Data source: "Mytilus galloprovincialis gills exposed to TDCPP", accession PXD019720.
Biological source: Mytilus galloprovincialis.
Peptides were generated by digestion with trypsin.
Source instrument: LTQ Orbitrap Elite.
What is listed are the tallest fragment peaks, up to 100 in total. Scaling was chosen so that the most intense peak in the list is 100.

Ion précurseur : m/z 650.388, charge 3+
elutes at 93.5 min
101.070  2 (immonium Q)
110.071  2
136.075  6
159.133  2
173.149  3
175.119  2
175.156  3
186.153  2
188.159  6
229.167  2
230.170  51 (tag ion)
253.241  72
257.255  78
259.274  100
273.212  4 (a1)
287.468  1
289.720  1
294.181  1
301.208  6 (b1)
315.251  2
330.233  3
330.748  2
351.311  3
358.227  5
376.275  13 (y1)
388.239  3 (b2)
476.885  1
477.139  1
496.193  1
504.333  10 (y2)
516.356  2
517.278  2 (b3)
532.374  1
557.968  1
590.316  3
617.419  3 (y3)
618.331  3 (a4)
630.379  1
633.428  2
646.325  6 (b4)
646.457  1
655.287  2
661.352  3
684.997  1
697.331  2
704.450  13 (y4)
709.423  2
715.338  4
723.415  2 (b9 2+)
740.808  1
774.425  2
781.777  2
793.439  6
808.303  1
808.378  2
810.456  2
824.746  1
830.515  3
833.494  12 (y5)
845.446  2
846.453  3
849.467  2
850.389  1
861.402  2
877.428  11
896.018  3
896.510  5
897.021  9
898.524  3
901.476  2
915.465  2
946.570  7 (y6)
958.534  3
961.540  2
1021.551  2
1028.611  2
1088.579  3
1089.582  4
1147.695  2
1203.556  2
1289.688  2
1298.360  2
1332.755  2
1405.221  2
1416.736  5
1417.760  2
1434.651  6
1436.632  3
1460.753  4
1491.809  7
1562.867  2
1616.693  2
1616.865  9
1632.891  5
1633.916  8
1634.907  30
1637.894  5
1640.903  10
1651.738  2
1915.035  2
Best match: (tmt)-ASEEK(tmt)IESLQK(tmt)
Confidence: 90%
Chemical formula: C77[13C]12H152N17[15N]3O27
Explained intensity: 21%
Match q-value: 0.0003
Source protein: Prefoldin subunit 1 (MGAL_10B059871, A0A8B6GLG4)
Species: Mytilus galloprovincialis
Residues whose order the peaks leave open: none
Apparently also in the isolation window: (tmt)-QMTATDYVYDRK(tmt), charge 3, m/z 650.34; its peaks: y2 = 532.374, b3 = 590.316, b4 = 661.352, b6 = 877.428, y10 = 1460.753